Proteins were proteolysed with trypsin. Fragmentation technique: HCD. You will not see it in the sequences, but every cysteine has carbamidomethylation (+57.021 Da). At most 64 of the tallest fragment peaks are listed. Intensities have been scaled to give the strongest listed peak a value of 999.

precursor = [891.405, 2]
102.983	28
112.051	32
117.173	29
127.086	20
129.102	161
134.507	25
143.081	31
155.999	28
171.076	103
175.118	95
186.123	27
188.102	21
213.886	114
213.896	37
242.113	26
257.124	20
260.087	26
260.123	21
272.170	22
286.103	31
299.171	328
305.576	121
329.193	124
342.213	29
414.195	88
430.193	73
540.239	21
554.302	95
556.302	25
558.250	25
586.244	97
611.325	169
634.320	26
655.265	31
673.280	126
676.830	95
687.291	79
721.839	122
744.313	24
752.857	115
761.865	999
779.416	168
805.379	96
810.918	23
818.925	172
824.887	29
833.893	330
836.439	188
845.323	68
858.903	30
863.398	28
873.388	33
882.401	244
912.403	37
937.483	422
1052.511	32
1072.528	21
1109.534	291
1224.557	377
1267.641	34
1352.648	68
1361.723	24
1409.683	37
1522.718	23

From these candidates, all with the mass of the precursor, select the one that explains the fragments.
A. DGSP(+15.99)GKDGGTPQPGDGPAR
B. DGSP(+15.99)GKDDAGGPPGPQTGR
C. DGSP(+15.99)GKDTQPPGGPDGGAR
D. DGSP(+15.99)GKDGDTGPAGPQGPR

D, sequence DGSP(+15.99)GKDGDTGPAGPQGPR. Matched ions (b and y): 14 for A, 13 for B, 13 for C and 23 for D.

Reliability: probable, 90%
Peaks accounted for: 175.118 y1, 272.170 y2, 329.193 y3, 554.302 y5, 611.325 y6, 779.416 y8, 836.439 y9, 937.483 y10, 1052.511 y11, 1109.534 y12, 1224.557 y13, 1352.648 y14, 676.830 y14^2+, 1409.683 y15, 1522.718 y16, 761.865 y16^2+, 805.379 y17^2+, 833.893 y18^2+, 260.087 b3, 558.250 b6, 673.280 b7, 845.323 b9, 586.244 b13^2+, 752.857 y16-H2O^2+, 824.887 y18-H2O^2+, 540.239 b6-H2O, 655.265 b7-H2O, 882.401 prec-H2O^2+, 143.081 internal P(+15.99)G-CO, 171.076 internal P(+15.99)G, 186.123 internal GK, 299.171 internal P(+15.99)GK, 414.195 internal P(+15.99)GKD